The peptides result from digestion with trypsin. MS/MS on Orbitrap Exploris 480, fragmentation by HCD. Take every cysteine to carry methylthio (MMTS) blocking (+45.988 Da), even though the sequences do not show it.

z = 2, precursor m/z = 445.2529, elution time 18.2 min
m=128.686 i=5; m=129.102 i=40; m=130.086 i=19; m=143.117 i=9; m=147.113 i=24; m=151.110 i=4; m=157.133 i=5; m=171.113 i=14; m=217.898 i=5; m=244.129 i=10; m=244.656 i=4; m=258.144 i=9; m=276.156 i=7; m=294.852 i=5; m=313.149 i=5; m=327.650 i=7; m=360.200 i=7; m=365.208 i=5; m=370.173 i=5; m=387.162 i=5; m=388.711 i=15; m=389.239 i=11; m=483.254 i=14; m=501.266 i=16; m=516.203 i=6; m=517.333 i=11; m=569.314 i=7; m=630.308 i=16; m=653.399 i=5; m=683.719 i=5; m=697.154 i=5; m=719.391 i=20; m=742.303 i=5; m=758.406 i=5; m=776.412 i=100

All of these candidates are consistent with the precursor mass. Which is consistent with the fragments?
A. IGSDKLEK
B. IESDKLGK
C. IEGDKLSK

Answer: A

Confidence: 99%
Marked peaks: {"129.102": "y(1)-H2O", "130.086": "y(1)-NH3", "143.117": "a(2)", "147.113": "y(1)", "171.113": "b(2)", "244.129": "internal DK", "258.144": "b(3)", "276.156": "y(2)", "360.200": "y(6)²⁺", "388.711": "y(7)²⁺", "389.239": "y(3)", "483.254": "b(5)-H2O", "501.266": "b(5)", "517.333": "y(4)", "719.391": "y(6)", "758.406": "y(7)-H2O", "776.412": "y(7)"}